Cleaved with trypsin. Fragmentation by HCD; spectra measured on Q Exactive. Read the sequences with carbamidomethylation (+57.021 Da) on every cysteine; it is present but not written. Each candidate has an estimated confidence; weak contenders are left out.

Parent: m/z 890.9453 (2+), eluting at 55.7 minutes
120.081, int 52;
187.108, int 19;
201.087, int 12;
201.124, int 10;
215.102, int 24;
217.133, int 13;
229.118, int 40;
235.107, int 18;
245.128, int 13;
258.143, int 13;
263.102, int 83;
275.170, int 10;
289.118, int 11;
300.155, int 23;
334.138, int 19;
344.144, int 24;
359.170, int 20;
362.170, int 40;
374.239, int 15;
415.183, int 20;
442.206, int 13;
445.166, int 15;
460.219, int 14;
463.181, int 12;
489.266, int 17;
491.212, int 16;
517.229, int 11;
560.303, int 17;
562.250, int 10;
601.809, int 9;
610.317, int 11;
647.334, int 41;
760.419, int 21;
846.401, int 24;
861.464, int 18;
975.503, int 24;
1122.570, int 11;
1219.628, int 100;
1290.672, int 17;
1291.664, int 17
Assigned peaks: 275.170 y2 +QK, 374.239 y3 +V, 489.266 y4 +D, 560.303 y5 +A, 647.334 y6 +S, 760.419 y7 +L, 861.464 y8 +T, 975.503 y9 +N, 1122.570 y10 +F, 1219.628 y11 +P, 610.317 y11^2, 1290.672 y12 +A, 263.102 b2 +FD, 362.170 b3 +V, 491.212 b4 +E, 562.250 b5 +A, 258.143 y2-NH3, 601.809 y11-NH3^2, 235.107 a2, 187.108 DV-CO internal, 201.087 EA internal, 201.124 LS internal, 215.102 DV internal, 217.133 PF-CO internal, 229.118 VE internal, 245.128 PF internal, 300.155 VEA internal, 344.144 DVE internal, 359.170 PFN internal, 415.183 DVEA internal, 460.219 PFNT internal, 120.081 imm. F, 1291.664 y12 isotope
Putative IDs:
- FDVEAPFNTLSADVQK | 99%
PTMs: none
Precursor mass error: +4.6 ppm
Matched intensity: 88%